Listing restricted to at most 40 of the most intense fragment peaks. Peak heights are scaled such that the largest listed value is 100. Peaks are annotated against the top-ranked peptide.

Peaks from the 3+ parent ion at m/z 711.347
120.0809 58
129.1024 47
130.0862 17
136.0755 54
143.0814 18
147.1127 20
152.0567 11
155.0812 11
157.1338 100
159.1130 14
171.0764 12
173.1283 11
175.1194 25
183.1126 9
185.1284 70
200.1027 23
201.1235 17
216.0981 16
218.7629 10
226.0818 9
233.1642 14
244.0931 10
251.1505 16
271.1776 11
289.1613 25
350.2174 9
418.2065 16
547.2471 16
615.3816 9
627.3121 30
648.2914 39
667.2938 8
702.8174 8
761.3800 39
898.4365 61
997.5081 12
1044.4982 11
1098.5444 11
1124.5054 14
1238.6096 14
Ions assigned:
m/z 175.12: y(1)
m/z 289.16: y(2)
m/z 418.21: y(3)
m/z 547.25: y(4)
m/z 648.29: y(5)
m/z 761.38: y(6)
m/z 898.44: y(7)
m/z 997.51: y(8)
m/z 1098.54: y(9)
m/z 185.13: b(2)
m/z 1238.61: y(11)-CH4SO
m/z 157.13: a(2)
m/z 173.13: internal IS-CO
m/z 183.11: internal IS-H2O
m/z 201.12: internal IS
m/z 216.10: internal TN
m/z 226.08: internal NE-H2O
m/z 244.09: internal NE
m/z 251.15: internal HL
m/z 350.22: internal VHL
Proposed sequence: ALISTNETGM(ox)TVHLTEENR
Assignment confidence: 0.99
PTMs: oxidation on M10
Elemental formula: C87H146N26O34S
Theoretical neutral mass: 2131.0215 Da
Bonds covered: 10 of 18
Organism: Proteus mirabilis
Observed mass: 2131.019 Da

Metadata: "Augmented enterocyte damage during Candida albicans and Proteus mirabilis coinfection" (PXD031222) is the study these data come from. Species in the dataset: Candida albicans and Proteus mirabilis HI4320. Sample conditions: strain: HI4320; medium: KBM cell culture medium; treatment: none (unconditioned medium); time: 5 h. Protease: trypsin. The mass spectrometer was Q Exactive HF.